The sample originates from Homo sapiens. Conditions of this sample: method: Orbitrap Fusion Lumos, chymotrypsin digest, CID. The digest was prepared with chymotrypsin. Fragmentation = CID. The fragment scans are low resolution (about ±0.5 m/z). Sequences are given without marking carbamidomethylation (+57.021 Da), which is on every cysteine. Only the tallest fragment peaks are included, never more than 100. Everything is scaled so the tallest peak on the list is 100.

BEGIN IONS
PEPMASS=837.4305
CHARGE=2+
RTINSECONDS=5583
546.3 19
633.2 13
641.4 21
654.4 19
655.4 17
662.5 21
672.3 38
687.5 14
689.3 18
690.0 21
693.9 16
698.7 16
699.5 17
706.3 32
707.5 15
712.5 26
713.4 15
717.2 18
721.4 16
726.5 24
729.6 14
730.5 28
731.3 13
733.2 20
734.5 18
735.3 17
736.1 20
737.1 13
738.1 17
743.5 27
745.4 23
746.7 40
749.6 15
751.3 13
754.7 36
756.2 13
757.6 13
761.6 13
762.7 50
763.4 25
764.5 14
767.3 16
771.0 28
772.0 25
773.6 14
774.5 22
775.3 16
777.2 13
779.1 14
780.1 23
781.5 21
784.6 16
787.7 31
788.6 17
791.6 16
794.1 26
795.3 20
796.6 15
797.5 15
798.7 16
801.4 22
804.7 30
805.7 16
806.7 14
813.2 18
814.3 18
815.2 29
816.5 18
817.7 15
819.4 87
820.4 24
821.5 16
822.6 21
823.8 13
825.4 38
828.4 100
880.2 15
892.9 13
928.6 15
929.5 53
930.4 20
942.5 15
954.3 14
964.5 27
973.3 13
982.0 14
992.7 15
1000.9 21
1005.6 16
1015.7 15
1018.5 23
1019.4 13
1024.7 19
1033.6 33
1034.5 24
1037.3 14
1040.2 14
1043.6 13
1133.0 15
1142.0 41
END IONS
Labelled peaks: 745.4 = y_8 | 1033.6 = y_11 +AGC | 641.4 = b_6 | 712.5 = b_7 +A | 929.5 = b_9 +GC | 828.4 = prec-H2O++ | 713.4 = b_7 iso1 | 930.4 = b_9 iso1 | 1034.5 = y_11 iso1
Candidate: KLVNSVAGCADDALAGL, 95%
PTMs: only the fixed ones | Precursor mass error: +0.6 ppm | Share of listed intensity explained: 15% | Cleavages seen: 3 of 16 | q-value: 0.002 | Order not fixed by the main ion series: K1-V6, G8-C9, A10-L17